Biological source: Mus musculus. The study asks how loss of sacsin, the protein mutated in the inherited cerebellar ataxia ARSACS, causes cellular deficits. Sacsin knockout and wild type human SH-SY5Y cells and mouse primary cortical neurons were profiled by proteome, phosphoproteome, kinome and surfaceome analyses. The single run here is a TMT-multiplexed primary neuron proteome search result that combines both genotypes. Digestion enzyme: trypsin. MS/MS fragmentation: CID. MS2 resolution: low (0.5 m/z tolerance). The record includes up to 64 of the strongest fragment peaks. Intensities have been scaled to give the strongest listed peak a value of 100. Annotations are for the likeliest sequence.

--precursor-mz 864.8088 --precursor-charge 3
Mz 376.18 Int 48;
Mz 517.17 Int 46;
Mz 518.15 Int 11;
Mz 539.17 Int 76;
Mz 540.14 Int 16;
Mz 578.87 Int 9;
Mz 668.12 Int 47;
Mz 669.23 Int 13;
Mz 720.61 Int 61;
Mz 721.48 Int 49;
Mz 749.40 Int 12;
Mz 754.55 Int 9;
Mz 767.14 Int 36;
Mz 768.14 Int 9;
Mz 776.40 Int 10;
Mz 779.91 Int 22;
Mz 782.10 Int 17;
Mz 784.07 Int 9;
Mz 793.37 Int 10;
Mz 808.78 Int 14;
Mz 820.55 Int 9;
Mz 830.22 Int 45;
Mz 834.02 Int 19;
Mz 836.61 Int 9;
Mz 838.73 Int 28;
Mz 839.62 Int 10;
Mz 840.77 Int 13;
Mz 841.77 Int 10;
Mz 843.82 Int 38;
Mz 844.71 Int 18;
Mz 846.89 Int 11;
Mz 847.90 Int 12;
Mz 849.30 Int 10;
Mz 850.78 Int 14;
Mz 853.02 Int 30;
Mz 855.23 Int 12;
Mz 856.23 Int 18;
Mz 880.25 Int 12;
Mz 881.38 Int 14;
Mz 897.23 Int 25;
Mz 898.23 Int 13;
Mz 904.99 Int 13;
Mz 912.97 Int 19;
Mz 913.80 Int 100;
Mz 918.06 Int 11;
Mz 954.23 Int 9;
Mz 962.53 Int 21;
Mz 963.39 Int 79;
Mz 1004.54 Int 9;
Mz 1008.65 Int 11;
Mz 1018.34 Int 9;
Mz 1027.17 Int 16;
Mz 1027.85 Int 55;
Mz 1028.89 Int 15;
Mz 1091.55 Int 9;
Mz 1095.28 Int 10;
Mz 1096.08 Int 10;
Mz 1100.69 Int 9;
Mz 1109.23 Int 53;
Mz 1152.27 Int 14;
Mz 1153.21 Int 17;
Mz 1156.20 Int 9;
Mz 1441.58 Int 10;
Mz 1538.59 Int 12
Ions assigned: y1 (376.18), b3 (517.17), b3 13C (518.15), y2 (539.17), y2 13C (540.14), b10^2 (578.87), y3 (668.12), y3 13C (669.23), b13^2 (720.61), b14^2 (749.40), y12^2 (754.55), y4 (767.14), y4 13C (768.14), b6 or b15-H2O^2 (784.07), y5 (880.25), b7 (897.23), b7 13C (898.23), y15^2 (904.99), b17^2 (913.80), b18^2 (963.39), y6 (1008.65), b19-H2O^2 (1018.34), b19^2 (1027.85), y7 (1095.28), b20^2 (1109.23), y8 (1152.27)
Likeliest peptide: (+229.16)-DTAPGLIMGAGNLGSQLVEYK(+229.16) (99%)
Monoisotopic mass: 2591.4035 Da
Bonds covered: 13 of 20
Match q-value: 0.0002
From protein: VPS10 domain-containing receptor SorCS2 (Sorcs2, Q9EPR5)
Species: Mus musculus
Order taken from the database: D1-A3, P4-L6, M8-G9, G11-L13